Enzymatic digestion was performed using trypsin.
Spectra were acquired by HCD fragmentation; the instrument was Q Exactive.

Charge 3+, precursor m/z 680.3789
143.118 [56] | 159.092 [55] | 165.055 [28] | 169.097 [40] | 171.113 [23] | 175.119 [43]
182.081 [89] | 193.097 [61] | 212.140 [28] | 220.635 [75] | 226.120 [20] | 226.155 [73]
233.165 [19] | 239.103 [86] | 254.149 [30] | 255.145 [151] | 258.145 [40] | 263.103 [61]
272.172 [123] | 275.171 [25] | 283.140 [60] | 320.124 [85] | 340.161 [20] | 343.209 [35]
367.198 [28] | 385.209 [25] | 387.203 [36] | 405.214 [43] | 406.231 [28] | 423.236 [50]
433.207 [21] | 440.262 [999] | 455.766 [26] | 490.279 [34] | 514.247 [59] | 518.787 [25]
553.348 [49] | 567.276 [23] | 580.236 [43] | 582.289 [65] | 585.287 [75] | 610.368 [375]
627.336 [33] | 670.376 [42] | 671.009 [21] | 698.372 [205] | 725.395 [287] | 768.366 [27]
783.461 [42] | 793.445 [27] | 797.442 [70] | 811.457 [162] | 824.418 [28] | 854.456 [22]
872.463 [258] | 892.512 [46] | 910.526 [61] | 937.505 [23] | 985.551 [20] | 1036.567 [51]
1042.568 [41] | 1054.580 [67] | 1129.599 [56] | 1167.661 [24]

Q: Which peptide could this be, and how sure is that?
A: LPSSLEALVSGLFDGIPAPR, probability 99%

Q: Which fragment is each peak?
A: 440.262 y4, 610.368 y6, 725.395 y7, 872.463 y8, 698.372 b7, 811.457 b8, 255.145 y2-NH3, 272.172 y2, 320.124 internal FDG, 585.287 internal PSSLEA, 220.635 y4 2+, 1054.580 b11, 910.526 b9, 263.103 internal FD, 514.247 internal PSSLE, 1129.599 y11, 143.118 internal GL-CO, 1036.567 b11-H2O, 423.236 y4-NH3, 553.348 y5, 892.512 b9-H2O, 175.119 y1, 405.214 internal SGLF, 783.461 a8, 670.376 a7, 1042.568 y10, 258.145 internal SGL, 169.097 internal PA, 343.209 y3, 627.336 b6, 367.198 b4-H2O, 793.445 b8-H2O, 385.209 b4, 1167.661 b12, 171.113 internal GL, 854.456 y8-H2O, 433.207 internal GLFD, 985.551 y9

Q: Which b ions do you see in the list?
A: b4, b6, b7, b8, b9, b11 and b12.

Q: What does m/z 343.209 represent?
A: The identity of the m/z 343.209 peak is y3: the last 3 residues (APR), charge 1+.